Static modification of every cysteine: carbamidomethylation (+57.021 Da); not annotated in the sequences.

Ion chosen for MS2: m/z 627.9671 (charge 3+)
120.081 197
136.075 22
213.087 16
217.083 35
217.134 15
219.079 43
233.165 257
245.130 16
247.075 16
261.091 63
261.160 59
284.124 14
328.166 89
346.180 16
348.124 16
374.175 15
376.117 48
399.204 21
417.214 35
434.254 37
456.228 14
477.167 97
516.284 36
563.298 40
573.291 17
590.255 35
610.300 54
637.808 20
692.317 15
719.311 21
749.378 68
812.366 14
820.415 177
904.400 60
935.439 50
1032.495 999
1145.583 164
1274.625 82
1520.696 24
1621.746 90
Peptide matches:
#1 LFTDMELPDAWEMRK	0.99
Chemical formula: C84H128N20O25S2; Matched intensity: 87%; Bond coverage: 10 of 14; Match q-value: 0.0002; Observed mass: 1880.879 Da
Assigned peaks: 434.254 (y3), 563.298 (y4), 749.378 (y5), 820.415 (y6), 935.439 (y7), 1032.495 (y8), 1145.583 (y9), 573.291 (y9^2+), 1274.625 (y10), 637.808 (y10^2+), 1520.696 (y12), 1621.746 (y13), 261.160 (b2), 590.255 (b5-18), 719.311 (b6-18), 233.165 (a2), 213.087 (internal PD), 217.083 (internal TD), 219.079 (internal DM-28), 247.075 (internal DM), 261.091 (internal ME), 284.124 (internal PDA), 348.124 (internal TDM), 374.175 (internal MEL), 376.117 (internal DME), 477.167 (internal TDME), 120.081 (imm. F)

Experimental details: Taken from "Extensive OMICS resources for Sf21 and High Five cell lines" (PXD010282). Organisms in this study: Spodoptera frugiperda and Trichoplusia ni. Experimental condition: strain: High Five; material: cells; extract: tryptic peptides, high pH reversed-phase prefractionated; method: MaxQuant Andromeda peak list, HCD FTMS. Protein digestion was performed with trypsin. Fragments with a clear isotope pattern were recalculated as singly charged ions.